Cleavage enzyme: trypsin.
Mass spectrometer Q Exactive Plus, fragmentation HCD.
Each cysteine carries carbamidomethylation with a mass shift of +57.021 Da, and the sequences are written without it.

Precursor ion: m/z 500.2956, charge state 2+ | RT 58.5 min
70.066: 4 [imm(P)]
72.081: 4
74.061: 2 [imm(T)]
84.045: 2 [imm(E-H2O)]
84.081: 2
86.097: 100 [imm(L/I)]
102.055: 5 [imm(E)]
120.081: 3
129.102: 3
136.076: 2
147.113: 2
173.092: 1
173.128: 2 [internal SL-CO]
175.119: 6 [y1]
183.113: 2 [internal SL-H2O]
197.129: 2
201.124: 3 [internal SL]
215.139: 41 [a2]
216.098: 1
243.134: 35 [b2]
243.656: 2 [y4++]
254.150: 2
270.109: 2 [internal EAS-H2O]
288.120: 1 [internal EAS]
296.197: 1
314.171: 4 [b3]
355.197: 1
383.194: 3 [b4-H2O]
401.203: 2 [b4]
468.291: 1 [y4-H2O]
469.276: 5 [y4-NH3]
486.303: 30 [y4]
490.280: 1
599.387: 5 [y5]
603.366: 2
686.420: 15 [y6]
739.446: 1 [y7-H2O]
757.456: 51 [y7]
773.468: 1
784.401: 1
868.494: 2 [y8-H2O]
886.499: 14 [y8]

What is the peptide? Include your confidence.
IEASLPTLR, 99%

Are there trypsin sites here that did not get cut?
Missed cleavages: none.

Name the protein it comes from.
Phosphoglycerate kinase (GL50803_0090872, A8BGV6, Giardia intestinalis), residues 40 to 48.

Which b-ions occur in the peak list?
b2, b3 and b4.

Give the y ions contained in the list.
y1, y4, y5, y6, y7 and y8.